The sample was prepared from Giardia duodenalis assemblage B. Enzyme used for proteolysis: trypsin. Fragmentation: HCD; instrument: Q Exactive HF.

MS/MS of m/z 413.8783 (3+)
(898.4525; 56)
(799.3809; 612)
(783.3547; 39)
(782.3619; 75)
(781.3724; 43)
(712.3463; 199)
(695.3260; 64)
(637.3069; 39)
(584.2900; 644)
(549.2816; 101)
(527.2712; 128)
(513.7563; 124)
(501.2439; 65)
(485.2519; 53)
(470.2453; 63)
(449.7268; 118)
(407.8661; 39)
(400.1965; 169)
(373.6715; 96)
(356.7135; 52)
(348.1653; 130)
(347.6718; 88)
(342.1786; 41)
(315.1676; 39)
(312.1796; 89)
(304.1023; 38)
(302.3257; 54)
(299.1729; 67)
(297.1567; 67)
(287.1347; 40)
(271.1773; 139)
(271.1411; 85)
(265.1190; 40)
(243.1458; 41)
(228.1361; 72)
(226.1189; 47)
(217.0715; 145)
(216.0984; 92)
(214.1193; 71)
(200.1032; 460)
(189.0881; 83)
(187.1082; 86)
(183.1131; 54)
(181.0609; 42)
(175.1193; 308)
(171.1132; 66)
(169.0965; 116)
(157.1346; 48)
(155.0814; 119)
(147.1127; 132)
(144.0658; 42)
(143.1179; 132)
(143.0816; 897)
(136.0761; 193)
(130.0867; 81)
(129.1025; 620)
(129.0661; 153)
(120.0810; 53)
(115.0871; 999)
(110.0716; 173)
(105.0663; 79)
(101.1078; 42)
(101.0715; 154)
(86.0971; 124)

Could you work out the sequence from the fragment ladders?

Precursor m/z 413.8783 at 3+ works out to 1238.613 Da neutral mass.

Reading from the C-terminal end, the y series starts at water plus a proton (19.018):
y1 175.1193: +156.1015 = R
y2 312.1796: +137.0603 = H
y4 470.2453: +158.0657 = maybe A + S, or G + T; order not shown
y5 527.2712: +57.0259 = G
y6 584.2900: +57.0188 = G
y7 712.3463: +128.0563 = Q
y8 799.3809: +87.0346 = S
y9 898.4525: +99.0716 = V
Spacing between the final y ion and MH+: 341.17 = an unresolved gap

b ladder (N-terminus first), start = proton (1.007):
b2 143.0816: +142.0743 = a mass that would fit A + A
b3 214.1193: +71.0377 = A
b4 271.1411: +57.0218 = G
b5 342.1786: +71.0375 = A

These steps get as far as (142.0743 Da)AGAVSQGG(158.0657 Da)HR, leaving the gaps open.

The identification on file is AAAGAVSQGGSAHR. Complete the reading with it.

Gap 142.0743 -> AA (142.074)
Gap 158.0657 -> SA (158.069)
Calculated mass 1238.612 Da; observed 1238.613 Da.

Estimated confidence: 0.99
Peaks accounted for:
101.0715  immonium Q
110.0716  immonium H
115.0871  a2
129.0661  internal AG
143.0816  b2
143.1179  internal AV-CO
169.0965  internal VS-H2O
171.1132  internal AV
175.1193  y1
187.1082  internal VS
200.1032  internal AAG
214.1193  b3
216.0984  internal SQ
228.1361  internal GAV
243.1458  a4
271.1411  b4
297.1567  internal VSQ-H2O
299.1729  internal AGAV
312.1796  y2
315.1676  internal VSQ
342.1786  b5
347.6718  y7-H2O^2+
348.1653  y7-NH3^2+
400.1965  y8^2+
449.7268  y9^2+
470.2453  y4
485.2519  y10^2+
513.7563  y11^2+
527.2712  y5
549.2816  y12^2+
584.2900  y6
695.3260  y7-NH3
712.3463  y7
781.3724  y8-H2O
782.3619  y8-NH3
799.3809  y8
898.4525  y9